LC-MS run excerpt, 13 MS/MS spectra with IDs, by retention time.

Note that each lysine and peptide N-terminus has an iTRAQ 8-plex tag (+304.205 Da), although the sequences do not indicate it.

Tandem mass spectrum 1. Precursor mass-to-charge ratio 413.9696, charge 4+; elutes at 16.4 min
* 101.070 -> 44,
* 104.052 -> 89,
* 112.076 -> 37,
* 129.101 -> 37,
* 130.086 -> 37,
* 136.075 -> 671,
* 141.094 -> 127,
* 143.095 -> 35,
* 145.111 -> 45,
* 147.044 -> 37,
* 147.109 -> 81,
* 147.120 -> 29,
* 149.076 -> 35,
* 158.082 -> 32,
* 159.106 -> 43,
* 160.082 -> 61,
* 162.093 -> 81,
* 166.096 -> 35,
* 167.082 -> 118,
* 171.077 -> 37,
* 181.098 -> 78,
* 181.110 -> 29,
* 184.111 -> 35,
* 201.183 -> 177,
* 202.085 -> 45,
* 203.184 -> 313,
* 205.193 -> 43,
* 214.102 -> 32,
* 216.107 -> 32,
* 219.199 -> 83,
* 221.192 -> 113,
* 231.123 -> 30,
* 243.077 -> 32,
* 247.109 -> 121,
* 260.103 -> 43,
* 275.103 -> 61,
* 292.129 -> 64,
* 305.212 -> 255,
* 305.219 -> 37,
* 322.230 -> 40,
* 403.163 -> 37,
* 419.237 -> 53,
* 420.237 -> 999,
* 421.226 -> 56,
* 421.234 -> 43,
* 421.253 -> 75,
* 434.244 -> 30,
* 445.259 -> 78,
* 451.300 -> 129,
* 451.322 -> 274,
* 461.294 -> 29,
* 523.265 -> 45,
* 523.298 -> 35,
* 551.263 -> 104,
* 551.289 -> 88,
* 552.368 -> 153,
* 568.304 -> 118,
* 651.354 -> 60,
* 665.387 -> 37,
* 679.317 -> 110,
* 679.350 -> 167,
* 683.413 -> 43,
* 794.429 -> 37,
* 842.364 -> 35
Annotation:
mz,ion
451.32,y1 +K
552.37,y2 +T
683.41,y3 +M
420.24,b1 +D
551.29,b2 +M
679.35,b3 +Q
665.39,y3-H2O
794.43,y4-NH3
523.30,a2
651.35,a3
292.13,internal QY
101.07,imm. Q
104.05,imm. M
136.08,imm. Y
305.21,intact tag
421.23,b1 13C
Sequences that fit:
- DMQYQMTK (secure)
Modifications: only the fixed ones
Error: -1.8 ppm
Order not fixed by the main ion series: Y4-Q5

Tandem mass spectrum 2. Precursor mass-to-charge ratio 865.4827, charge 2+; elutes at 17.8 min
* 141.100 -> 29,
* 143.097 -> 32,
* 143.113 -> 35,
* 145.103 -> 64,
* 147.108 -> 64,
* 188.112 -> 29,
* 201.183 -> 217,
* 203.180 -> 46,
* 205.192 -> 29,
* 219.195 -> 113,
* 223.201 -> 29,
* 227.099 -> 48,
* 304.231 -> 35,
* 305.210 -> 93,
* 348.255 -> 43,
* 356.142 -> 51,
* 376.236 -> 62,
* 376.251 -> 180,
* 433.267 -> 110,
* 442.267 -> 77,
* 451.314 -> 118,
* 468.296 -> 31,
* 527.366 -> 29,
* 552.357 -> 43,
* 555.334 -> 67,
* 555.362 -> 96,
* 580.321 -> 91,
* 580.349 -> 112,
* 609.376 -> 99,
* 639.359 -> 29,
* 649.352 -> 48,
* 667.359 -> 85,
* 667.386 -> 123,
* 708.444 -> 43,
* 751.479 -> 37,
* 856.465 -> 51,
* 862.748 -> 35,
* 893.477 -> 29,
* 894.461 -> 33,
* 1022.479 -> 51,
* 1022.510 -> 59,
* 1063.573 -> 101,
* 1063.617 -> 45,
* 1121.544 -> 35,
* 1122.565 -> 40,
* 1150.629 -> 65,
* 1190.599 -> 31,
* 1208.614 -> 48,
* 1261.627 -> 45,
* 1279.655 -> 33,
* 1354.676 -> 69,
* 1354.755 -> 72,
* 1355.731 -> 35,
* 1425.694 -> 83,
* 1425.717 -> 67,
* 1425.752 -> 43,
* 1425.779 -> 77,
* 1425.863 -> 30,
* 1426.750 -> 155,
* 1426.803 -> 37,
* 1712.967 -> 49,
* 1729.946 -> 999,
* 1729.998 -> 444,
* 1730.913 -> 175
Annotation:
mz,ion
451.31,y1 +K
609.38,y3 +SA
708.44,y4 +V
1063.57,y7 +PEE
1150.63,y8 +S
649.35,y9^2 +F
1354.76,y10 +G
376.25,b1 +A
433.27,b2 +G
580.35,b3 +F
667.36,b4 +S
893.48,b6 +PE
1022.51,b7 +E
1121.54,b8 +V
1208.61,b9 +S
1279.66,b10 +A
1190.60,b9-H2O
1261.63,b10-H2O
348.26,a1
552.36,a3
856.47,prec-H2O^2
1729.95,prec
356.14,internal PEE
305.21,intact tag
1122.57,b8 13C
Sequences that fit:
- AGFSPEEVSAK (secure)
Modifications: only the fixed ones
Error: +0.0 ppm
Order not fixed by the main ion series: P5-E6

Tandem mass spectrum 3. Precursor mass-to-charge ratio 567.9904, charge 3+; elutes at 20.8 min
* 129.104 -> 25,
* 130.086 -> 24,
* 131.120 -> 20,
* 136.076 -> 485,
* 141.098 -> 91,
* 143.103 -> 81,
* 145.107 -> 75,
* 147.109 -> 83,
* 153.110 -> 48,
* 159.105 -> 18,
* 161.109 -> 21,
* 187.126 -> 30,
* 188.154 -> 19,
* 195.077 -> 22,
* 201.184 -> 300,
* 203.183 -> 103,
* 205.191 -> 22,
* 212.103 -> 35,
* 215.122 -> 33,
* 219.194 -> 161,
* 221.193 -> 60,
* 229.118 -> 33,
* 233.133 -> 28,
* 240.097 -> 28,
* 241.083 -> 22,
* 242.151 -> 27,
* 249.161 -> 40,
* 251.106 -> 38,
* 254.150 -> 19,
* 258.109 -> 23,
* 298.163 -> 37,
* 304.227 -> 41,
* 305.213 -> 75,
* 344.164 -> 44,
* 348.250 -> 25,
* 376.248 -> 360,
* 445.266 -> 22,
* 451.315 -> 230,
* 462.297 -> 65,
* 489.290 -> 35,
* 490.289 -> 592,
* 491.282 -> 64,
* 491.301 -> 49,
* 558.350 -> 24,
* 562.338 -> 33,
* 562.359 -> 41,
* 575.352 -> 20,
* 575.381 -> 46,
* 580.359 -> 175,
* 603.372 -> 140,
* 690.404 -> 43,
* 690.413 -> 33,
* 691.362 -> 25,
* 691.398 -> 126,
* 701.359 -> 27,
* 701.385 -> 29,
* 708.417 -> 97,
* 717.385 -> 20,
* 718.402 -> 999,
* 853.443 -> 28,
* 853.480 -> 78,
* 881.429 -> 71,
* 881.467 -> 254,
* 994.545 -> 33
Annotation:
mz,ion
451.32,y1 +K
580.36,y2 +E
708.42,y3 +Q
376.25,b1 +A
490.29,b2 +N
603.37,b3 +I
718.40,b4 +D
881.47,b5 +Y
994.55,b6 +L
690.40,y3-H2O
691.40,y3-NH3
348.25,a1
462.30,a2
575.38,a3
229.12,internal ID
240.10,internal QE-H2O
242.15,internal LQ
258.11,internal QE
136.08,imm. Y
305.21,intact tag
Sequences that fit:
- ANIDYLQEK (secure)
Modifications: only the fixed ones
Error: -3.8 ppm
Order not fixed by the main ion series: none

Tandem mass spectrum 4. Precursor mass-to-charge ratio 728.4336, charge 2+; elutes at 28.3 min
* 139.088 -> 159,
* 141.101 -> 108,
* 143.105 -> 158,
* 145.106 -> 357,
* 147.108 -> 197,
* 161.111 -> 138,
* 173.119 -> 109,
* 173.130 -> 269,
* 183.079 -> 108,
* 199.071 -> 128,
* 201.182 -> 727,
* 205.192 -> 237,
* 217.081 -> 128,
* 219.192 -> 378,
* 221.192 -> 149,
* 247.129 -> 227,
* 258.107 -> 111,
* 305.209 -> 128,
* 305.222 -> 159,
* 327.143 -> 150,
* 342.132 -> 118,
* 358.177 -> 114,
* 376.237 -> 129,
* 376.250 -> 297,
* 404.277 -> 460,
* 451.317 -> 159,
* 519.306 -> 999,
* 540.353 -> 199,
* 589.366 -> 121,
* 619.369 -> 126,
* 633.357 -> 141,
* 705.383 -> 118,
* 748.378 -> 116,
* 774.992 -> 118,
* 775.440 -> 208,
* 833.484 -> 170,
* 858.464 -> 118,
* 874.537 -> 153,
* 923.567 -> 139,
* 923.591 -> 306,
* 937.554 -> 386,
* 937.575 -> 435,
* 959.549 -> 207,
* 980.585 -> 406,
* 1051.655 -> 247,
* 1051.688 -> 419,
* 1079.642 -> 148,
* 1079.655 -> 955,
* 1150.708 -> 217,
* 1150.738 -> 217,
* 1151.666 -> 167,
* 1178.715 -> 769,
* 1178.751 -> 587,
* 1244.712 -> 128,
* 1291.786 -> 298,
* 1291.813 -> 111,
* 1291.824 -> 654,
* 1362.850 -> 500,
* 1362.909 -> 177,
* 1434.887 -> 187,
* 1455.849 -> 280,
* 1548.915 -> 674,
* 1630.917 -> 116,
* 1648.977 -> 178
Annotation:
mz,ion
451.32,y1 +K
937.58,y5
404.28,b1 +V
519.31,b2 +D
858.46,b5 +PEL
1455.85,prec
305.21,intact tag
Sequences that fit:
- VDPELFK (probable)
Modifications: only the fixed ones
Error: -4.7 ppm
Order not fixed by the main ion series: P3-L5

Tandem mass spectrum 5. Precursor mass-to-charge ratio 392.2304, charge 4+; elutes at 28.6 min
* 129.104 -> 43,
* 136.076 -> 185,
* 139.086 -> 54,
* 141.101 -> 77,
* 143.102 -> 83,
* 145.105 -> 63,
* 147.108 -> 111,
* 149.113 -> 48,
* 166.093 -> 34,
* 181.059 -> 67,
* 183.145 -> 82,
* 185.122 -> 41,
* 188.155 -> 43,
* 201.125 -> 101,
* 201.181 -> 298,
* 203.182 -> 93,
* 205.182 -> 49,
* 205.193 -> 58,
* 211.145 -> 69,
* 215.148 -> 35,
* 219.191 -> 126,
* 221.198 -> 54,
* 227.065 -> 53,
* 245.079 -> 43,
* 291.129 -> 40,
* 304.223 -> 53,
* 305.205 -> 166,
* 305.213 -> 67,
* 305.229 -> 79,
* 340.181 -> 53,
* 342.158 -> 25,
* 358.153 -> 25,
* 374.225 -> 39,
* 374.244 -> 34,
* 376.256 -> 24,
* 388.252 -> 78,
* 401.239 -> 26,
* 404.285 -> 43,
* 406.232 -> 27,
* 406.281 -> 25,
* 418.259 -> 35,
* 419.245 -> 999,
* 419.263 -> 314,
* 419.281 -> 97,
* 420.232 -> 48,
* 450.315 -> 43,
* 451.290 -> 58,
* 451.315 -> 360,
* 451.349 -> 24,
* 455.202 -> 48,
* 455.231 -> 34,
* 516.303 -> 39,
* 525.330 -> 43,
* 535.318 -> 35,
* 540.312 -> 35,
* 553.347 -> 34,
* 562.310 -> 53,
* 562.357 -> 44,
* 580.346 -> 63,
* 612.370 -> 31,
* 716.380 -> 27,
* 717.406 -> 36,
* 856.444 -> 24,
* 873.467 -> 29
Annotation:
mz,ion
451.32,y1 +K
580.35,y2 +E
419.26,b1 +N
516.30,b2 +P
873.47,b5 +LED
562.36,y2-H2O
612.37,b3-NH3
856.44,b5-NH3
305.21,intact tag
Sequences that fit:
- NPLEDLEK (secure)
Modifications: only the fixed ones
Error: +0.2 ppm
Order not fixed by the main ion series: L3-D5

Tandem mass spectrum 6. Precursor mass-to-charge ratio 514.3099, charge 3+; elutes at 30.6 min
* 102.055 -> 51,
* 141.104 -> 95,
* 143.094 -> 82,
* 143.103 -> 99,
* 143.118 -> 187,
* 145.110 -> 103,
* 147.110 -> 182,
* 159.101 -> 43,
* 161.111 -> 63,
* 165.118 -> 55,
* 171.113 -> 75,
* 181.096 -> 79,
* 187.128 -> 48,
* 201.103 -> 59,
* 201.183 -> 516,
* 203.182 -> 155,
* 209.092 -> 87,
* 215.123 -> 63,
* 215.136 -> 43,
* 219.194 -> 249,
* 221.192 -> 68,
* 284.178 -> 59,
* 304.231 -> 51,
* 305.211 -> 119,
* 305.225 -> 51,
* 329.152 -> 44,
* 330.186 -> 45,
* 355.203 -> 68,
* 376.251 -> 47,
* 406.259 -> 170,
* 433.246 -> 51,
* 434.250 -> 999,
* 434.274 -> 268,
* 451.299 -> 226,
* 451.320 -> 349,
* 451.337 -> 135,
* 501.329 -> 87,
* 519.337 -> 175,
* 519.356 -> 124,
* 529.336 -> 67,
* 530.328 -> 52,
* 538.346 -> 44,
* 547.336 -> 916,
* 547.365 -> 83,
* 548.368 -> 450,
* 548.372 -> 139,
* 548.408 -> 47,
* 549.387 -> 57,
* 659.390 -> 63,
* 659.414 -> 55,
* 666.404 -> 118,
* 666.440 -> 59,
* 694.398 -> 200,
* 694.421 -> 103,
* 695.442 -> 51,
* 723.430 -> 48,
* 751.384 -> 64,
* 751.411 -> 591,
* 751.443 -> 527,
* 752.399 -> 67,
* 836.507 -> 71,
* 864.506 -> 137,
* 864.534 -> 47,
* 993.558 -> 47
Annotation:
mz,ion
451.32,y1 +K
548.37,y2 +P
434.25,b1 +E
547.34,b2 +L
694.40,b3 +F
751.44,b4 +G
864.51,b5 +I
993.56,b6 +E
659.41,y3-H2O
529.34,b2-H2O
406.26,a1
519.34,a2
666.40,a3
723.43,a4
836.51,a5
143.12,internal GI-CO
171.11,internal GI
102.06,imm. E
305.21,intact tag
Sequences that fit:
- ELFGIEPK (secure)
Modifications: only the fixed ones
Error: -2.8 ppm
Order not fixed by the main ion series: none

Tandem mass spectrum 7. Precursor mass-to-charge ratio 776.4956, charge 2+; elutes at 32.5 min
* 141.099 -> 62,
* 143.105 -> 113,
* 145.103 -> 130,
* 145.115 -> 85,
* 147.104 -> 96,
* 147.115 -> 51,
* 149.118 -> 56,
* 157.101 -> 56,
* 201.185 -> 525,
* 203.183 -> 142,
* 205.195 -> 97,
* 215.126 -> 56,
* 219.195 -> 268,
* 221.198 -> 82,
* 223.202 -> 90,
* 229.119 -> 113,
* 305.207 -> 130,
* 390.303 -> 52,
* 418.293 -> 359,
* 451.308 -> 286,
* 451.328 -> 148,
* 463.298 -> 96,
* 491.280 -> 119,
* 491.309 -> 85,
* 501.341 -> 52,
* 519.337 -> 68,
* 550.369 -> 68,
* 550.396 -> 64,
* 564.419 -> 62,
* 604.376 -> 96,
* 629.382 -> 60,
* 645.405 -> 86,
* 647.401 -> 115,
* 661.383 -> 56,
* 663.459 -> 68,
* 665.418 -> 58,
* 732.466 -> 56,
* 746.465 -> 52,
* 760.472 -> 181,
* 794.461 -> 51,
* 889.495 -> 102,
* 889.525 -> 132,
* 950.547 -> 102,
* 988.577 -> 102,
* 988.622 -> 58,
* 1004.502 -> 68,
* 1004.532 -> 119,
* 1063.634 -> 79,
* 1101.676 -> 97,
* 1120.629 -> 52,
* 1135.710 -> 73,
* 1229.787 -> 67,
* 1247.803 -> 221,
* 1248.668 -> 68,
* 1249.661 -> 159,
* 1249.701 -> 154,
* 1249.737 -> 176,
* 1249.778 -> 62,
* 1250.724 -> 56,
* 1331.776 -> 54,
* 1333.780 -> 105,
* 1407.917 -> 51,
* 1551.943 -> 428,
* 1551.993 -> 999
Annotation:
mz,ion
451.33,y1 +K
564.42,y2 +I
663.46,y3 +V
418.29,b1 +I
519.34,b2 +T
647.40,b3 +Q
760.47,b4 +L
889.53,b5 +E
988.58,b6 +V
1101.68,b7 +I
501.34,b2-H2O
629.38,b3-H2O
390.30,a1
1551.99,prec
305.21,intact tag
Sequences that fit:
- ITQLEVIK (secure)
Modifications: only the fixed ones
Error: -5.8 ppm
Order not fixed by the main ion series: none

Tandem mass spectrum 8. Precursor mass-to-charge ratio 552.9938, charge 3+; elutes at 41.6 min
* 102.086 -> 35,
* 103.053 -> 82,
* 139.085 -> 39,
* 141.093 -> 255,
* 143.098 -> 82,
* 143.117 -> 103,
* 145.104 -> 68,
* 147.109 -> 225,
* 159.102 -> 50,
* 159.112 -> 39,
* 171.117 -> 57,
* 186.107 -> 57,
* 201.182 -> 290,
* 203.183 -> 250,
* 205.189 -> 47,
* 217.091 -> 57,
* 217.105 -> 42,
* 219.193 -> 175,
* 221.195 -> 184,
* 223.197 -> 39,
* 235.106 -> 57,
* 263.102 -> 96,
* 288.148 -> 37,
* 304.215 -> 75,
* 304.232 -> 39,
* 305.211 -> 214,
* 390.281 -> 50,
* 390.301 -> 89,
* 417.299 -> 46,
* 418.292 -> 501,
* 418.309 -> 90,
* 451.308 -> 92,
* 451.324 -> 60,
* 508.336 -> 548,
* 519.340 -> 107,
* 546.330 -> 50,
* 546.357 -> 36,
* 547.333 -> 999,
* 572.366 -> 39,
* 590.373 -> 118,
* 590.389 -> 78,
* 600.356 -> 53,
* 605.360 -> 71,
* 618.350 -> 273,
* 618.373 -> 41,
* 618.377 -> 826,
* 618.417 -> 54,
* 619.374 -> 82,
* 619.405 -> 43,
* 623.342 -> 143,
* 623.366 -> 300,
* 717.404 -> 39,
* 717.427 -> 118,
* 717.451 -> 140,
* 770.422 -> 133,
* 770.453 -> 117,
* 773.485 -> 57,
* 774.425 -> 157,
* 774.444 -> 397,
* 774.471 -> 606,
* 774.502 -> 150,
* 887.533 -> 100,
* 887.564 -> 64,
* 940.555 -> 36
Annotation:
mz,ion
451.32,y1 +K
508.34,y2 +G
623.37,y3 +D
770.42,y4 +F
940.56,y6 +GI
418.29,b1 +I
547.33,b2 +E
618.38,b3 +A
717.45,b4 +V
774.47,b5 +G
887.56,b6 +I
605.36,y3-H2O
600.36,b3-H2O
390.30,a1
519.34,a2
590.39,a3
143.12,internal AV-CO
171.12,internal AV
235.11,internal FD-CO
263.10,internal FD
305.21,intact tag
619.37,b3 13C
Sequences that fit:
- IEAVGIFDGK (secure)
Modifications: only the fixed ones
Error: -6.8 ppm
Order not fixed by the main ion series: none

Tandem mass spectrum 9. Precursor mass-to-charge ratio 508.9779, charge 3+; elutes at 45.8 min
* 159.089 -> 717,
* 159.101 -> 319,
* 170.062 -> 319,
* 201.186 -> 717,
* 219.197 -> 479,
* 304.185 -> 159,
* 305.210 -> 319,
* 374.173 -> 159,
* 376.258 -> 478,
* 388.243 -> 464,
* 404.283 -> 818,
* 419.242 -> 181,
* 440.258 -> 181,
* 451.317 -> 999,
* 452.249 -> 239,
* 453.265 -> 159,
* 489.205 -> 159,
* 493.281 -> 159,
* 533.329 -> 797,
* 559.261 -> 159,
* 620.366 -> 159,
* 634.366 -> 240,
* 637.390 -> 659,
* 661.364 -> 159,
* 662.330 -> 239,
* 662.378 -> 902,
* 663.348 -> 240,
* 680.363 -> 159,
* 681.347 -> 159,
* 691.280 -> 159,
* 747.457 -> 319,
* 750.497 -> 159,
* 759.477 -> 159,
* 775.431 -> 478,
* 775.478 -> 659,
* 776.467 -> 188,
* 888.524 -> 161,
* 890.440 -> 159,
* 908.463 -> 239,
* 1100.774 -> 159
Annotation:
mz,ion
451.32,y1 +K
637.39,y2 +W
750.50,y3 +I
404.28,b1 +V
533.33,b2 +E
662.38,b3 +E
775.43,b4 +L
888.52,b5 +I
620.37,y2-NH3
634.37,a3
747.46,a4
159.09,imm. W
305.21,intact tag
Sequences that fit:
- VEELIWK (secure)
Modifications: only the fixed ones
Error: -3.5 ppm
Order not fixed by the main ion series: none

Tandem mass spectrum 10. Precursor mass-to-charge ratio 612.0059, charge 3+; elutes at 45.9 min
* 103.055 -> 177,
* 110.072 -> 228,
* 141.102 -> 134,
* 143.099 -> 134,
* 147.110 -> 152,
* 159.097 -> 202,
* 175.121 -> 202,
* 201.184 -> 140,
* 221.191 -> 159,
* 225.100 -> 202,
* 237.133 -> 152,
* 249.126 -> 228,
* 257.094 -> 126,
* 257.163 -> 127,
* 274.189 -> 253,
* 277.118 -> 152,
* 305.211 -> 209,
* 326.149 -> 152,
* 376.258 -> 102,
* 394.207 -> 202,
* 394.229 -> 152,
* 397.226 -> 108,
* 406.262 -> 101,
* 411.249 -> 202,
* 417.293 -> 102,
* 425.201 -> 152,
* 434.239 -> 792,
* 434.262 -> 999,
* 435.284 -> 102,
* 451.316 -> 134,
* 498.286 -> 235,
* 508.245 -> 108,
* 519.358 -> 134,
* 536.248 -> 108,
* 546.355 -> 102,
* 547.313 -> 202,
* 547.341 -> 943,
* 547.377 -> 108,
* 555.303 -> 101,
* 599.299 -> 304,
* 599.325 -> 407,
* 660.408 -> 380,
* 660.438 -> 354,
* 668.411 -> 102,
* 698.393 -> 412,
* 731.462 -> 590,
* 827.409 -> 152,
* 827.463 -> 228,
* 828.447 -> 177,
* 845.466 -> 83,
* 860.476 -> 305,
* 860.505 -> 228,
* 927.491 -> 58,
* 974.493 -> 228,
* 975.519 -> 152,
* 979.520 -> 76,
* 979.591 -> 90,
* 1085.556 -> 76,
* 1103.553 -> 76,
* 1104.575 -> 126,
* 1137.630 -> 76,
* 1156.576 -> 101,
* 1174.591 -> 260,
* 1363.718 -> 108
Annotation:
mz,ion
175.12,y1 +R
274.19,y2 +V
411.25,y3 +H
498.29,y4 +S
599.33,y5 +T
698.39,y6 +V
827.46,y7 +E
974.49,y8 +F
1103.55,y9 +E
1174.59,y10 +A
434.26,b1 +E
547.34,b2 +L
660.44,b3 +L
731.46,b4 +A
860.51,b5 +E
257.16,y2-NH3
394.23,y3-NH3
1085.56,y9-H2O
1156.58,y10-H2O
406.26,a1
519.36,a2
225.10,internal SH
237.13,internal HV
249.13,internal EF-CO
277.12,internal EF
326.15,internal TSH
110.07,imm. H
305.21,intact tag
Sequences that fit:
- ELLAEFEVTSHVR (secure)
Modifications: only the fixed ones
Error: +1.1 ppm
Order not fixed by the main ion series: none

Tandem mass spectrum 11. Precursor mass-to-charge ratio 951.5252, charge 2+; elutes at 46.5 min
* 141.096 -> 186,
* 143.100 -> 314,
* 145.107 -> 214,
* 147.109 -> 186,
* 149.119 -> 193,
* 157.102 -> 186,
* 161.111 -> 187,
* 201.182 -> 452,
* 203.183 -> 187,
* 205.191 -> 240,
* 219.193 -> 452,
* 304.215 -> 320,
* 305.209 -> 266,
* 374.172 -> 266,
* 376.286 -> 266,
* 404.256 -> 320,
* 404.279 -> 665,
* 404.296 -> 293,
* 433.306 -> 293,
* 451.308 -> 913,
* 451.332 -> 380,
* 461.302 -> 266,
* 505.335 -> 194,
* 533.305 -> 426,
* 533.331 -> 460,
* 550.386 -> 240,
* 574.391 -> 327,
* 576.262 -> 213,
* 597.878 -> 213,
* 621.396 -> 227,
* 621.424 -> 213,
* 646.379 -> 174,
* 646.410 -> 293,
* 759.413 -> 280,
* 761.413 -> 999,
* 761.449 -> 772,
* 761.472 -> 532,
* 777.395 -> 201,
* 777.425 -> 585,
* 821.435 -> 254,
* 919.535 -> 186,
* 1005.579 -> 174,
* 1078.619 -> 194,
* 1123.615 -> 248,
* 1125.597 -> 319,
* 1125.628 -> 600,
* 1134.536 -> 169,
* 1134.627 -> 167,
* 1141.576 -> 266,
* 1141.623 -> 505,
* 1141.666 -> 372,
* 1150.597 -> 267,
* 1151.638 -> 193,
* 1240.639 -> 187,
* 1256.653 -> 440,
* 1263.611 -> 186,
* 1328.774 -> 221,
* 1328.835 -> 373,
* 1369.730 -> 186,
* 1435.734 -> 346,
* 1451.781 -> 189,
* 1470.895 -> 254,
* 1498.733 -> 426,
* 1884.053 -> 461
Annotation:
mz,ion
451.31,y1 +K
550.39,y2 +V
621.42,y3 +A
1141.62,y7
1256.65,y8 +D
1369.73,y9 +I
1498.73,y10 +E
404.28,b1 +V
533.33,b2 +E
646.41,b3 +I
761.45,b4 +D
1005.58,b6 +PF
1134.63,b7 +E
1451.78,b10 +M[Oxidation]AV
433.31,y1-H2O
1123.62,y7-H2O
1263.61,b8-H2O
376.29,a1
505.34,a2
919.54,prec-CH4SO^2
374.17,internal PFE
305.21,intact tag
Sequences that fit:
- VEIDPFEM[Oxidation]AVK (secure)
Modifications: oxidation on M8
Error: -3.7 ppm
Order not fixed by the main ion series: P5-F6

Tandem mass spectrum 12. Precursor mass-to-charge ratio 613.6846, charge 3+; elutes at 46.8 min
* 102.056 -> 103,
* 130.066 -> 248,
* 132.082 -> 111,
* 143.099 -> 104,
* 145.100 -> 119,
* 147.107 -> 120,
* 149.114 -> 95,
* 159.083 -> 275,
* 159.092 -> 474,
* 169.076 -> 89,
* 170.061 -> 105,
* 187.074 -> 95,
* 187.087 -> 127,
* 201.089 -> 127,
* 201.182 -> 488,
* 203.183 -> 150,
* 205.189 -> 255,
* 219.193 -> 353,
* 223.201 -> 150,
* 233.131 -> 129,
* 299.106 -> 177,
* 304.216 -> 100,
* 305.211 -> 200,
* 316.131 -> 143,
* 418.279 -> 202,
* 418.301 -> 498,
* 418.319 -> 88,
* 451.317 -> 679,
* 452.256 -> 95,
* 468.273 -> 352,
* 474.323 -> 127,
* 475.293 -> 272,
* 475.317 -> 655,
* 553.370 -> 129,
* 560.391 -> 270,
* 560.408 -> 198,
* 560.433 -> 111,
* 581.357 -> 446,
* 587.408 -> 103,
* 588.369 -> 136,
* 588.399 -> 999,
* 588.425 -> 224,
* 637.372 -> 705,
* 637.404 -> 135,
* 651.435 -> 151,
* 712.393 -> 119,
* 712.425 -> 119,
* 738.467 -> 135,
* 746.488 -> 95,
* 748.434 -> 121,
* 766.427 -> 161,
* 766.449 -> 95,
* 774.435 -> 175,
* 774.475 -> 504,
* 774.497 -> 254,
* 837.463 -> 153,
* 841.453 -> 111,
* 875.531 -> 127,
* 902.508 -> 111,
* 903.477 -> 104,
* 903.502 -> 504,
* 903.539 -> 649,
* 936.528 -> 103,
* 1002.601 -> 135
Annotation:
mz,ion
451.32,y1 +K
637.37,y3 +GE
766.43,y4 +E
837.46,y5 +A
936.53,y6 +V
418.30,b1 +L
475.32,b2 +G
588.40,b3 +L
774.48,b4 +W
903.54,b5 +E
1002.60,b6 +V
560.41,a3
746.49,a4
875.53,a5
187.07,internal EG
201.09,internal AE
316.13,internal WE
102.06,imm. E
159.09,imm. W
305.21,intact tag
Sequences that fit:
- LGLWEVAEGEK (secure)
Modifications: only the fixed ones
Error: -4.3 ppm
Order not fixed by the main ion series: G9-E10

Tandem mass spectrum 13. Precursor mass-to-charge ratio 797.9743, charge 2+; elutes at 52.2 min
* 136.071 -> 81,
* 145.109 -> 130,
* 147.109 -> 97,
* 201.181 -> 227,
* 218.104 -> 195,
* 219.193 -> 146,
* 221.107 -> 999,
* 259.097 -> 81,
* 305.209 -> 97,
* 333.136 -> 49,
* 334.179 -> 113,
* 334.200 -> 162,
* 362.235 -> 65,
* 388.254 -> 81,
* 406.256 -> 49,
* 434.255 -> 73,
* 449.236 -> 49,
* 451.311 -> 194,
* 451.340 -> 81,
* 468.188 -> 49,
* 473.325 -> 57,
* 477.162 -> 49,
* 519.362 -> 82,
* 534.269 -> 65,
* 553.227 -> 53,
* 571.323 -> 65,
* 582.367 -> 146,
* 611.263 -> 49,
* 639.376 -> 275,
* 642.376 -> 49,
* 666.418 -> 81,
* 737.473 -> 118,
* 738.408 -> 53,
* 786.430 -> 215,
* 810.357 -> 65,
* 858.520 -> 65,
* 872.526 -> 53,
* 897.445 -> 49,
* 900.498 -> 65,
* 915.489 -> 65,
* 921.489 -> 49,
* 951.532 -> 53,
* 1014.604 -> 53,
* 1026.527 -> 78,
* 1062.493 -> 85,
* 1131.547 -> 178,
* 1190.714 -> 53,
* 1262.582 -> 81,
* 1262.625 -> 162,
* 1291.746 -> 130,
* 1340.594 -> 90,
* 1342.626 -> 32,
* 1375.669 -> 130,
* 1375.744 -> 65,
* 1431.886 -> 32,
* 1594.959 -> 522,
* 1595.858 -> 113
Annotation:
mz,ion
451.31,y1 +K
582.37,y2 +M
858.52,y4 +YL
406.26,b1 +T
519.36,b2 +L
666.42,b3 +F
737.47,b4 +A
900.50,b5 +Y
872.53,a5
1594.96,prec
Sequences that fit:
- TLFAYLMK (probable)
Modifications: only the fixed ones
Error: -4.6 ppm
Order not fixed by the main ion series: none

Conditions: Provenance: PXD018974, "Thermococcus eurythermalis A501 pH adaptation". In terms of species, the sample is from Thermococcus eurythermalis. Conditions of this sample: strain: A501; material: cells; medium: Thermococcales rich medium; time: mid-exponential phase; mixed conditions: pH 4, pH 7 (control), pH 9; genome: CP008887-CP008888. Protease: trypsin. Source instrument: TripleTOF 5600.